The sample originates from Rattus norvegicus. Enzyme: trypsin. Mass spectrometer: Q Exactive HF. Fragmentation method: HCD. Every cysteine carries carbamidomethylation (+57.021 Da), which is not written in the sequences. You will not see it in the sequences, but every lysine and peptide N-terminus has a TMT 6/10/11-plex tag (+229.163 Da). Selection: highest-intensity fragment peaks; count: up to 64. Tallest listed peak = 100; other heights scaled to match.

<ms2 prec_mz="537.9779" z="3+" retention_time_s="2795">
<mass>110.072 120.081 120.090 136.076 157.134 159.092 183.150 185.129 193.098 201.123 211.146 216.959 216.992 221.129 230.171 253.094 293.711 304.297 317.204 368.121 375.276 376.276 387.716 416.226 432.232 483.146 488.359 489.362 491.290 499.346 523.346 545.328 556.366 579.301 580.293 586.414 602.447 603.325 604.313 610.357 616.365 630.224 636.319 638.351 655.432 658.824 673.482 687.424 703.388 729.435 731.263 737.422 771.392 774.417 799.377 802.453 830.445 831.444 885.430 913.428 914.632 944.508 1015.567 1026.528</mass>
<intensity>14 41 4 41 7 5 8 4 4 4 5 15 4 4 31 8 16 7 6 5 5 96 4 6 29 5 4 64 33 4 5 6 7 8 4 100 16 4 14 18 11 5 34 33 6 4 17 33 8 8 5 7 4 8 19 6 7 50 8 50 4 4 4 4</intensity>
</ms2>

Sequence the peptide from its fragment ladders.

The uncharged mass of the precursor at m/z 537.9779 (3+) is 1610.912 Da.

The y series is read from the C-terminus and starts from water plus a proton (19.018):
y1 376.276: +357.258 = K(+229.16)
y2 489.362: +113.086 = L/I
y3 586.414: +97.052 = P
From the final y ion to the whole peptide (MH+): 1025.51 = a gap of unknown composition

The b series goes from the N-terminus, and its starting value is a proton (1.007):
b1 317.204: +316.197 = S with the terminal +229.16
b2 432.232: +115.028 = tentatively D
b3 579.301: +147.069 = F
b4 636.319: +57.018 = G
b5 799.377: +163.058 = Y
b6 913.428: +114.051 = N
b7 1026.528: +113.100 = L/I
Remaining mass between the last b ion and MH+ - H2O: 567.38 = a gap of unknown composition

Putting the steps together: S[115.028]FGYNLPLK. This is not a full sequence. L stands for leucine or isoleucine, which have the same mass.

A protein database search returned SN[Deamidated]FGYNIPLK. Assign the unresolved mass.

115.028: N[Deamidated], 115.027 by calculation
Peptide mass: 1610.907 Da (calculated).

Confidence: 0.99
Peak labels: 120.08 (imm. F) | 136.08 (imm. Y) | 183.15 (int IP-CO) | 211.15 (int IP) | 230.17 (tag ion) | 293.71 (y3²⁺) | 317.20 (b1) | 376.28 (y1) | 432.23 (b2) | 489.36 (y2) | 579.30 (b3) | 586.41 (y3) | 636.32 (b4) | 771.39 (a5) | 799.38 (b5) | 885.43 (a6) | 913.43 (b6) | 1026.53 (b7)